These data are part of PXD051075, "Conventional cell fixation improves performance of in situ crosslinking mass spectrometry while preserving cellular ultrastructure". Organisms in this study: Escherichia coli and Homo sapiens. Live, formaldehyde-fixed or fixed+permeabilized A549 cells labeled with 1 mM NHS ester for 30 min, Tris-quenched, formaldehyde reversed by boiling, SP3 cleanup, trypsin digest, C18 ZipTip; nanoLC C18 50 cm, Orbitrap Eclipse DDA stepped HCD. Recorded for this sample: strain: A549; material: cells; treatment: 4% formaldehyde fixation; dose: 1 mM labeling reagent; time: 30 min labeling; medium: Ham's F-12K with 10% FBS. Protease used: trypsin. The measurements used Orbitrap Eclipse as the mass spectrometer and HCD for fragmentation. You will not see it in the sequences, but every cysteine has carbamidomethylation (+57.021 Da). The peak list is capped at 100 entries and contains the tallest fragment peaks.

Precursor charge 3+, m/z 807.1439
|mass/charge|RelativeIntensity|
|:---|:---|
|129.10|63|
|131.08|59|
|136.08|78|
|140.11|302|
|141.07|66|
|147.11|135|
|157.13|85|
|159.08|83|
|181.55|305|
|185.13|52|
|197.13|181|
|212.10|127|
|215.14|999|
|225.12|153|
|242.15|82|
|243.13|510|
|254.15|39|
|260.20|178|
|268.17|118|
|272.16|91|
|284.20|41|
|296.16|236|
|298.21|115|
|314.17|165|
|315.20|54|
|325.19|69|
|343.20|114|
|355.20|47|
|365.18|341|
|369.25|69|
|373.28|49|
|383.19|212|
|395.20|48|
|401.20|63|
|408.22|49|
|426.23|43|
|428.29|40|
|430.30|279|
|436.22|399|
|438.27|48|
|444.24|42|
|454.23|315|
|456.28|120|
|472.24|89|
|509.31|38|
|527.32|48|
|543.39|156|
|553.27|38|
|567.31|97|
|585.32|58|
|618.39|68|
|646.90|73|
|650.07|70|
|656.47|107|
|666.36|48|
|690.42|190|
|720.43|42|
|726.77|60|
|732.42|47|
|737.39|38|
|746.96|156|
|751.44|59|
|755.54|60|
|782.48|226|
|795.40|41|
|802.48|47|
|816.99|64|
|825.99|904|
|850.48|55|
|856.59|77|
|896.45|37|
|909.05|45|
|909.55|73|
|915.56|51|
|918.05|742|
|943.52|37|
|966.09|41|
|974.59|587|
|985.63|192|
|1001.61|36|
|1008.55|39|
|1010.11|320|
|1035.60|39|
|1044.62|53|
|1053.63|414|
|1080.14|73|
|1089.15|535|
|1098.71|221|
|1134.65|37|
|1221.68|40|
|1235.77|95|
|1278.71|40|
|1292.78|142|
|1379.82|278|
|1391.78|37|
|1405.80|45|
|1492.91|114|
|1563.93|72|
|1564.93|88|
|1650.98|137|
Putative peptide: ELASALK[+56.0262]SALSGHLETVILGLLK, probability 90%
Mods: propionylation on K7 | Elemental formula: C110H191N27O33 | Monoisotopic mass: 2418.4098 Da | Mass error: +0.0 ppm | Bond coverage: 21 of 22 | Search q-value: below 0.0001 | Neutral mass: 2418.410 Da | Order not shown by the fragments: E1-L2
Peak assignments: y1-18 (129.10) | AS-28 internal (131.08) | AS-18 internal (141.07) | y1 (147.11) | LA-28 internal (157.13) | AS internal (159.08) | LA internal (185.13) | a2 (215.14) | b2-18 (225.12) | b2 (243.13) | K[+56.0262]S-18 internal (254.15) | y2 (260.20) | K[+56.0262]S internal (272.16) | ILG internal (284.20) | b3-18 (296.16) | LK[+56.0262] internal (298.21) | b3 (314.17) | K[+56.0262]SA-18 internal (325.19) | K[+56.0262]SA internal (343.20) | ALK[+56.0262] internal (369.25) | y3 (373.28) | b4-18 (383.19) | LSGH internal (395.20) | b4 (401.20) | y4 (430.30) | a5 (444.24) | b5-18 (454.23) | SALK[+56.0262] internal (456.28) | b5 (472.24) | y5 (543.39) | b6-18 (567.31) | b6 (585.32) | y11^2 (618.39) | y12^2 (646.90) | y6 (656.47) | y13^2 (690.42) | y14^2 (746.96) | b7-18 (751.44) | y7 (755.54) | y15^2 (782.48) | y16-18^2 (816.99) | y16^2 (825.99) | y8 (856.59) | y17-18^2 (909.05) | y17-17^2 (909.55) | y17^2 (918.05) | y18^2 (974.59) | y9 (985.63) | y19^2 (1010.11) | y20-18^2 (1044.62) | y20^2 (1053.63) | y21-18^2 (1080.14) | y21^2 (1089.15) | y10 (1098.71) | y11 (1235.77) | y12 (1292.78) | y13 (1379.82) | y14 (1492.91) | y16 (1650.98)